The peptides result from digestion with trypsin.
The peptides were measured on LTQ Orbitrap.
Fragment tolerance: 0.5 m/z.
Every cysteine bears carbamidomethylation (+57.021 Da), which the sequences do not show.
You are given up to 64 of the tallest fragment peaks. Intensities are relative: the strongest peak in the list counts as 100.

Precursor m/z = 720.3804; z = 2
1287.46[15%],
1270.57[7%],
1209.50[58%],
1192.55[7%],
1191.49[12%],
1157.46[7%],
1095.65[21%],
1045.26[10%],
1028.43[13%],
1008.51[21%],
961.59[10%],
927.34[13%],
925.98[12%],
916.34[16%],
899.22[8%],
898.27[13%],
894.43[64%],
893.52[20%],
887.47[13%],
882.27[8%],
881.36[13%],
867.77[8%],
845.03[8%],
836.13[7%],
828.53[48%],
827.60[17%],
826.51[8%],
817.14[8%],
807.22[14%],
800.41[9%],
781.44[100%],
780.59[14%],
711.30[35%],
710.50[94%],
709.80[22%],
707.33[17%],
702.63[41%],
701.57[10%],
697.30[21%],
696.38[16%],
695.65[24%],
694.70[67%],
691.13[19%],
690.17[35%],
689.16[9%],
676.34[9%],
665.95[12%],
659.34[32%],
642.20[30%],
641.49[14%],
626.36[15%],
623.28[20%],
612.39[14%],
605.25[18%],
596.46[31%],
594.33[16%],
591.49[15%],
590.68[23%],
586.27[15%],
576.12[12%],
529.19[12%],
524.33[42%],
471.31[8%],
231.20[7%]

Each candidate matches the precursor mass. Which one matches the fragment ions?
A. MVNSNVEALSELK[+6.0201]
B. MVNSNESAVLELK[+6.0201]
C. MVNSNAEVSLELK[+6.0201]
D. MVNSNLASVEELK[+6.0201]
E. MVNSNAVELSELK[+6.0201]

MVNSNLASVEELK[+6.0201], option D. b and y ions that find a matching peak: 10 for A, 8 for B, 10 for C, 15 for D and 9 for E.

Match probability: 0.99
Annotated peaks: 524.33 [y4] | 623.28 [y5] | 710.50 [y6] | 781.44 [y7] | 894.43 [y8] | 1008.51 [y9] | 1095.65 [y10] | 1209.50 [y11] | 231.20 [b2] | 659.34 [b6] | 916.34 [b9] | 1287.46 [b12] | 529.19 [b5-NH3] | 642.20 [b6-NH3] | 800.41 [b8-NH3] | 1028.43 [b10-NH3] | 1157.46 [b11-NH3] | 1270.57 [b12-NH3] | 605.25 [y11(2+) or y5-H2O]